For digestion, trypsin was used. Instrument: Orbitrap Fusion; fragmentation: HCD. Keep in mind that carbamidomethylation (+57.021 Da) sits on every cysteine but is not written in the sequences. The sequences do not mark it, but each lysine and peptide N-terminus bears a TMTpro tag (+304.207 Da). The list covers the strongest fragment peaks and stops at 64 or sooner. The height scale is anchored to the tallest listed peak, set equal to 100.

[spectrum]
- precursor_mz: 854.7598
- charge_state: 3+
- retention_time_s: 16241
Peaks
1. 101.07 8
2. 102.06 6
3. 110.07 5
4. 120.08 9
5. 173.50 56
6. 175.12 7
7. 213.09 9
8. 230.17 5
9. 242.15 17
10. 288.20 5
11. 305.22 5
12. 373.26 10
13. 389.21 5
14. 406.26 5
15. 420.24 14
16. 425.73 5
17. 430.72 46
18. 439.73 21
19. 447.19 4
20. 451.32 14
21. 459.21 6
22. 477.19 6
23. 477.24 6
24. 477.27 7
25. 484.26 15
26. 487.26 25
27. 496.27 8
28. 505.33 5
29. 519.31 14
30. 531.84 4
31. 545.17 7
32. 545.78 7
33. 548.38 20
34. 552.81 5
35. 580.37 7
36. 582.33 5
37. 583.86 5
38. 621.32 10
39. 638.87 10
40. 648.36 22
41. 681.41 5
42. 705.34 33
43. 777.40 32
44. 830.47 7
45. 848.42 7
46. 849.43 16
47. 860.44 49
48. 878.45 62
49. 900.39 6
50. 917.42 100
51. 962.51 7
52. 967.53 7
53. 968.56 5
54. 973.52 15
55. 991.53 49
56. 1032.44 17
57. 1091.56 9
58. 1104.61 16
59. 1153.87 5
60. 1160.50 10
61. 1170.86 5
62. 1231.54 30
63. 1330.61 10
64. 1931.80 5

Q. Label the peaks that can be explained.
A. 101.07 -> imm. Q | 102.06 -> imm. E | 175.12 -> y1 | 213.09 -> int DP | 242.15 -> int LQ | 305.22 -> whole tag | 373.26 -> y3 | 420.24 -> b1 | 459.21 -> y8^2 | 519.31 -> b2 | 545.17 -> int PDCGD | 648.36 -> b3 | 705.34 -> y6 | 777.40 -> b4 | 860.44 -> b5-H2O | 878.45 -> b5 | 900.39 -> y8-NH3 | 917.42 -> y8 | 973.52 -> b6-H2O | 991.53 -> b6 | 1032.44 -> y9 | 1104.61 -> b7 | 1160.50 -> y10 | 1231.54 -> y11 | 1330.61 -> y12

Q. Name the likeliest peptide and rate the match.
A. DVEETLLQVAQDPDCGDVVR
Confidence: 99%
Further peaks fit a co-eluting peptide: SNDIDLEGFDSVISSTEK (3+), giving 451.32 -> y1 | 580.37 -> y2 | 621.32 -> b3 | 681.41 -> y3 | 849.43 -> b5 | 962.51 -> b6 | 968.56 -> y6 | 1091.56 -> b7